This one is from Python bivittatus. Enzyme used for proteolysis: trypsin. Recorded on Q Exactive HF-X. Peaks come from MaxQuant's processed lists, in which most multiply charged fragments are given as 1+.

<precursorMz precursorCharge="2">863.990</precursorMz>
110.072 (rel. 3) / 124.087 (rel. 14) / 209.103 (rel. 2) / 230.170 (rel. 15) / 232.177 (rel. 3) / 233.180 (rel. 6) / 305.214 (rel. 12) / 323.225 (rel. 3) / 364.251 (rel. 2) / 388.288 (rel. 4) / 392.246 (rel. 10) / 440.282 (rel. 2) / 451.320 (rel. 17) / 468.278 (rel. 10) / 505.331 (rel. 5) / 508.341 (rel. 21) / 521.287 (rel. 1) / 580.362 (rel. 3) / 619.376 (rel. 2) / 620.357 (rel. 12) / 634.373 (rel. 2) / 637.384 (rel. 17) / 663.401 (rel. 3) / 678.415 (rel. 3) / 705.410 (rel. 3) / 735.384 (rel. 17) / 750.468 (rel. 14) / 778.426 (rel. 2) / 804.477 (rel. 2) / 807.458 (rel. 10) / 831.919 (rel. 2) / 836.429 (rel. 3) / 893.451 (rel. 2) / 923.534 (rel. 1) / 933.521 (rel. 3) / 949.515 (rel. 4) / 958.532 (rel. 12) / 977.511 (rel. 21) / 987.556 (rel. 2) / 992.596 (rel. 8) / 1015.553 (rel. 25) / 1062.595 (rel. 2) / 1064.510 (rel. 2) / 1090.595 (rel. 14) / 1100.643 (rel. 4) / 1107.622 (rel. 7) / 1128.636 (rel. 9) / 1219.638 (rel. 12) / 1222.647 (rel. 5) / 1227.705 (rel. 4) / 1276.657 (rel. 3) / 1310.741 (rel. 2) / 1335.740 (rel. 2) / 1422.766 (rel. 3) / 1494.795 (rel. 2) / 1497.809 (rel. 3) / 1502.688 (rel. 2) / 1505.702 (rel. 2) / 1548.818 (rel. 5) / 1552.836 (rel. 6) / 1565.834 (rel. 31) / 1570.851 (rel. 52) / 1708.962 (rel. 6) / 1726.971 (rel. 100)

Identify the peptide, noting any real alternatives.
[+304.2071]-SIDDEIIEGK[+304.2071]
Conf.: high

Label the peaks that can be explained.
whole tag	305.214
a1	364.251
b1	392.246
y1	451.320
b2	505.331
y2	508.341
y3-H2O	619.376
b3	620.357
y3	637.384
b4	735.384
y4	750.468
a6	949.515
b6	977.511
y6	992.596
a7	1062.595
b7	1090.595
y7	1107.622
b8	1219.638
y8	1222.647
b9	1276.657
y9	1335.740
prec	1726.971

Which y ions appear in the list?
y1, y2, y3, y4, y6, y7, y8 and y9.

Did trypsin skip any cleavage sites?
Zero missed sites.

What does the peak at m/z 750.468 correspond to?
The signal at m/z 750.468 corresponds to y4, namely the last 4 residues (IEGK), charge 1+.